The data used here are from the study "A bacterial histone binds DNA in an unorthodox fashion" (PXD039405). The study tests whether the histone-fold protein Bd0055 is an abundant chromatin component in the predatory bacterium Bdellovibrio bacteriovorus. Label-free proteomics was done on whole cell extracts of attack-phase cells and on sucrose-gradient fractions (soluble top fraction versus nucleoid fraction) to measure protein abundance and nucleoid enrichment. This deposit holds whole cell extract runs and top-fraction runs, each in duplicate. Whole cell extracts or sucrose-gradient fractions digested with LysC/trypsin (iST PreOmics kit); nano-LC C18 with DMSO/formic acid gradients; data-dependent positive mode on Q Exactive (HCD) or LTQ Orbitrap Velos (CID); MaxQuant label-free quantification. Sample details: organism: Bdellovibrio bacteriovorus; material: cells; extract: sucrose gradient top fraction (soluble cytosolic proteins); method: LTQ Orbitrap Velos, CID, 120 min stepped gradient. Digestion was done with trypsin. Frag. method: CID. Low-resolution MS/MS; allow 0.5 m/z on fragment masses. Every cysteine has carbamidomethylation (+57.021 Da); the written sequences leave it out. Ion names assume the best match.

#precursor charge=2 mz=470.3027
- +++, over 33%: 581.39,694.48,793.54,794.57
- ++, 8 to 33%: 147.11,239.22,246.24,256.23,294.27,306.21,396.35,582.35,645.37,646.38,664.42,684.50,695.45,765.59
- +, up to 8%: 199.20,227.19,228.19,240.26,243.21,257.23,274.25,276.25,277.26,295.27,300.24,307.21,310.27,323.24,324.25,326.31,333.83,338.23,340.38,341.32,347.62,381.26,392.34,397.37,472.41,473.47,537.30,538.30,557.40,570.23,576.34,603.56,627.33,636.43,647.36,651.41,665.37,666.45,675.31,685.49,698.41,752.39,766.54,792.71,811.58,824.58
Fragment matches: 147.11 [y1] | 239.22 [b2-NH3] | 246.24 [y2] | 256.23 [b2] | 294.27 [y5^2+] | 341.32 [y3-H2O] | 472.41 [y4] | 581.39 [b5] | 582.35 [b5 iso1] | 684.50 [y6] | 685.49 [y6 iso1] | 694.48 [b6] | 695.45 [b6 iso1] | 765.59 [a7] | 793.54 [b7] | 794.57 [b7 iso1]
Potential peptides:
1) VRPDILVK (99%)
Modified residues: none | Monoisotopic mass: 938.5913 Da | Intensity explained: 63% | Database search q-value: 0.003 | Measured neutral mass: 938.591 Da | Residues the ladder does not order: V1-R2